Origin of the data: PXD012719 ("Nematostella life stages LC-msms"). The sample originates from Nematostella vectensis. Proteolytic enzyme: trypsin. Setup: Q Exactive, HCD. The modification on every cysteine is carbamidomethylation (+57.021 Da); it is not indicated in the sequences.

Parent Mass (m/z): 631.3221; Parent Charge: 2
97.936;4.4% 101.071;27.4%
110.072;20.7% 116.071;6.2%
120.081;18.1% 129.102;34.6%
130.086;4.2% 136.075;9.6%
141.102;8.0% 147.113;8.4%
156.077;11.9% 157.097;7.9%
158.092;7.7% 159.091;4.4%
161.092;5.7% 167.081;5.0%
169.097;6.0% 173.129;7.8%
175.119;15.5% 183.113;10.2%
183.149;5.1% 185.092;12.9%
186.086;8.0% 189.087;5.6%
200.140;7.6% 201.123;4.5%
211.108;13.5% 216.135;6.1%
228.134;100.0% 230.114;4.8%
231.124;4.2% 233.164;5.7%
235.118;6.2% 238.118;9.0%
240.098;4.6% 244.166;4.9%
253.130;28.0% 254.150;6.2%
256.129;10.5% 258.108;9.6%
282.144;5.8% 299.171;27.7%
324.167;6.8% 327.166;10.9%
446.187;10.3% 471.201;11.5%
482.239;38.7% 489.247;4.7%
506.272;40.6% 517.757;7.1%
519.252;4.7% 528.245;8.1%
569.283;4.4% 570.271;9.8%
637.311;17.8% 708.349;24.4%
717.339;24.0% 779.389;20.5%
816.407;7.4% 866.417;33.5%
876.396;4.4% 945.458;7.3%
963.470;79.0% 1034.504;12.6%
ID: LNAPSAAMPYAR
Estimated confidence: very strong
Alternative assignments: nothing close
Modifications: none
Precursor mass error: +0.9 ppm
Share of listed intensity explained: 62%
Protein's organism: Nematostella vectensis
Residues whose order the peaks leave open: L1-N2, P9-A11
Explained peaks: imm Y = 136.075; int(AP-CO) = 141.102; int(PS-CO) = 157.097; y1-NH3 = 158.092; int(PS-H2O) = 167.081; int(AP) = 169.097; y1 = 175.119; int(PS) = 185.092; int(NA) = 186.086; a2 = 200.140; b2-NH3 = 211.108; b2 = 228.134; int(SAA) = 230.114; int(APS-H2O) = 238.118; int(APS) = 256.129; b3-NH3 = 282.144; b3 = 299.171; int(APSA) = 327.166; y9^2+ = 482.239; y4-NH3 = 489.247; y4 = 506.272; y10^2+ = 517.757; y5 = 637.311; y6 = 708.349; y7 = 779.389; y8 = 866.417; y9-H2O = 945.458; y9 = 963.470; y10 = 1034.504